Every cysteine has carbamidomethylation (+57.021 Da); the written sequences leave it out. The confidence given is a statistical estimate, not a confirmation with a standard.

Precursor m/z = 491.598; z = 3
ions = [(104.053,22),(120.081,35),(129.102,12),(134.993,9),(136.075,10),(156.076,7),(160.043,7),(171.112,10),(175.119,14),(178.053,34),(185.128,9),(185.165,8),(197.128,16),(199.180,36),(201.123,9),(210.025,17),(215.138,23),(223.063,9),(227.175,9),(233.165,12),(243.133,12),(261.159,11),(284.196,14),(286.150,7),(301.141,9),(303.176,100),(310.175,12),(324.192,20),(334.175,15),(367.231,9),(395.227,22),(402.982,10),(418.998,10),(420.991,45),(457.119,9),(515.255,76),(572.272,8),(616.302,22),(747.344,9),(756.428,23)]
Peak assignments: 104.05 [immonium M], 171.11 [internal VA], 175.12 [y1], 185.13 [internal AL], 201.12 [internal VT], 215.14 [a2], 243.13 [b2], 284.20 [internal IVA], 286.15 [y2-NH3], 303.18 [y2], 324.19 [b3-H2O], 395.23 [b4-H2O], 515.26 [y4], 616.30 [y5], 747.34 [y6]
Assignment: EIVALVTMTPDQR (99%)
Chemical formula: C63H109N17O21S; Matched intensity: 49%; Bond coverage: 6 of 12; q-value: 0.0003; From protein: Unconventional myosin-VIIa (Myo7a, P97479); Precursor neutral mass: 1471.772 Da; Stretches of unproven order: E1-I2, V3-T7, P10-D11

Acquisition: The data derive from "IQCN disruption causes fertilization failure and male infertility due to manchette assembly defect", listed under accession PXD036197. Sample from Mus musculus. Experimental condition: strain: C57BL/6J; material: testis; time: 8 weeks of age; extract: calmodulin immunoprecipitation eluate. The proteins had been digested by trypsin. Tandem mass spectra were obtained on Q Exactive HF. Fragments with a clear isotope pattern were recalculated as singly charged ions.